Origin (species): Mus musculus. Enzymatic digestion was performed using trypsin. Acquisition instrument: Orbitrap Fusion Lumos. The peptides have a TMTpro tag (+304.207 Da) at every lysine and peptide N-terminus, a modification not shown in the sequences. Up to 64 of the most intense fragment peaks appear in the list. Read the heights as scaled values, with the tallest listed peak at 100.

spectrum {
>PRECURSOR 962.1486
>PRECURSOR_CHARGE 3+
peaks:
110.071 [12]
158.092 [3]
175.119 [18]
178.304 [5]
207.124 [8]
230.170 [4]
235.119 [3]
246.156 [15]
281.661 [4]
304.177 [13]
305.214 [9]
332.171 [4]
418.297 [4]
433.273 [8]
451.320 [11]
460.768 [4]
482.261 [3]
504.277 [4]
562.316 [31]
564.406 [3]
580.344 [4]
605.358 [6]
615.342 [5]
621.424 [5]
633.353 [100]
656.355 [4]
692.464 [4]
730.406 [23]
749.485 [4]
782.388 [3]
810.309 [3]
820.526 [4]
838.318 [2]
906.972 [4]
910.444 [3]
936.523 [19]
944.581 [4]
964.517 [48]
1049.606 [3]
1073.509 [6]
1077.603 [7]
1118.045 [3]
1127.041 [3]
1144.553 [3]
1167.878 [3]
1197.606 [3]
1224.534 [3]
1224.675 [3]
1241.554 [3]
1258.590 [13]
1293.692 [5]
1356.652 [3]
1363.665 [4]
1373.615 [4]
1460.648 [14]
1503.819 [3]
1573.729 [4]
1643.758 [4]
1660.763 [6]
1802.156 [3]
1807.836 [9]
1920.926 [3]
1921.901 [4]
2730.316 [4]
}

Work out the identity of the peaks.
175.119 -> y1, 504.277 -> y4, 782.388 -> y6, 910.444 -> y7, 1073.509 -> y8, 1144.553 -> y9, 1258.590 -> y10, 1373.615 -> y11, 1460.648 -> y12, 1573.729 -> y13, 1660.763 -> y14, 1807.836 -> y15, 1920.926 -> y16, 433.273 -> b1, 562.316 -> b2, 633.353 -> b3, 730.406 -> b4, 964.517 -> b6, 1077.603 -> b7, 1224.675 -> b8, 656.355 -> b9 2+, 158.092 -> y1-NH3, 1241.554 -> y10-NH3, 615.342 -> b3-H2O, 1293.692 -> b9-H2O, 605.358 -> a3, 936.523 -> a6, 1049.606 -> a7, 207.124 -> int. PH-CO, 235.119 -> int. PH, 332.171 -> int. PPH, 110.071 -> immonium H, 305.214 -> cleaved tag

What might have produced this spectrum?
{"QEAPPHIFSISDNAYQFMLTDR": "99%"}

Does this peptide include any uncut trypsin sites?
It has none.

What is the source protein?
Myosin-2 (Myh2, G3UW82), residues 149 to 170 (other genes whose proteins hold it: 5).

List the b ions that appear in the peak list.
b1, b2, b3, b4, b6, b7, b8 and b9.